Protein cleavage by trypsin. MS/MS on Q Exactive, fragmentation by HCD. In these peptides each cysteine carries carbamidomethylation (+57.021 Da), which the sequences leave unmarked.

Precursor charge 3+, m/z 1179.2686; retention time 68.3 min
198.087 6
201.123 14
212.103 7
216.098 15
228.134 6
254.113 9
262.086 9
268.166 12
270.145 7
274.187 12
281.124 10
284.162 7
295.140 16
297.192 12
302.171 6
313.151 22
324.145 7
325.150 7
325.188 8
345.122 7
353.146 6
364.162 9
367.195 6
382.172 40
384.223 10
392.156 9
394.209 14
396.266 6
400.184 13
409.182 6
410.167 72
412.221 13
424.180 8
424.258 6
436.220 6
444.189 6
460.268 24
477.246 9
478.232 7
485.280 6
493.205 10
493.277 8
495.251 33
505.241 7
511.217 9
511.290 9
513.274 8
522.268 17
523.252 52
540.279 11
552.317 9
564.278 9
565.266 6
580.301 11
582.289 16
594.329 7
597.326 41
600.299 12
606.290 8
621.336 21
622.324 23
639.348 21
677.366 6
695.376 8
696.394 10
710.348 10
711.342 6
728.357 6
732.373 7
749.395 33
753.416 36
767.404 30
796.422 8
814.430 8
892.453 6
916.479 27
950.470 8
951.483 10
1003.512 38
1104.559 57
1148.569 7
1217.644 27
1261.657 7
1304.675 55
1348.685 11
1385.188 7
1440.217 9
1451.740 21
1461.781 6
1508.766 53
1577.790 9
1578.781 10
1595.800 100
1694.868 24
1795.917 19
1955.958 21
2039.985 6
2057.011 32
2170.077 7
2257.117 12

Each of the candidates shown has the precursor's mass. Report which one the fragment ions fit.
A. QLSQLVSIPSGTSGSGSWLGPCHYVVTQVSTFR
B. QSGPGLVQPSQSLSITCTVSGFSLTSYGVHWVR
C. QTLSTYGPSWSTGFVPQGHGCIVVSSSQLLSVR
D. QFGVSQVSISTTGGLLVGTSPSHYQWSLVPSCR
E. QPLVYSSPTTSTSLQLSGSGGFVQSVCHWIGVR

Answer: B
Series b and y, matched ions: 0 for A, 25 for B, 1 for C, 0 for D and 2 for E.

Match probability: 0.99
What each peak is: 1595.800 [y(14)], 410.167 [b(5)-NH3], 1104.559 [y(9)], 1304.675 [y(11)], 1508.766 [y(13)], 523.252 [b(6)-NH3], 597.326 [y(4)], 1003.512 [y(8)], 753.416 [y(6)], 749.395 [b(8)-H2O], 2057.011 [y(18)], 767.404 [b(8)], 1217.644 [y(10)], 916.479 [y(7)], 460.268 [y(3)], 1694.868 [y(15)], 622.324 [b(7)-NH3], 313.151 [internal QPS], 1451.740 [y(12)], 639.348 [b(7)], 621.336 [b(7)-H2O], 1955.958 [y(17)], 1795.917 [y(16)], 522.268 [b(6)-H2O], 295.140 [internal QPS-H2O], 216.098 [b(2)], 201.123 [internal SL], 400.184 [internal PSQS], 412.221 [internal VQPS], 2257.117 [y(20)], 274.187 [y(2)], 600.299 [internal PSQSLS], 268.166 [internal PGL], 540.279 [b(6)], 1348.685 [b(14)-H2O], 580.301 [y(4)-NH3], 696.394 [y(5)], 951.483 [b(10)], 1578.781 [y(14)-NH3], 262.086 [internal TC], 1577.790 [y(14)-H2O], 1440.217 [y(26)-H2O++], 325.188 [internal VQP], 2170.077 [y(19)], 212.103 [internal GPG], 1385.188 [y(25)++], 324.145 [internal HW], 284.162 [internal SIT-H2O], 1148.569 [b(12)-H2O], 1261.657 [b(13)-H2O], 198.087 [b(2)-H2O], 409.182 [b(5)-H2O], 302.171 [internal SIT], 353.146 [b(4)-NH3], 228.134 [internal VQ], 1461.781 [b(15)-H2O]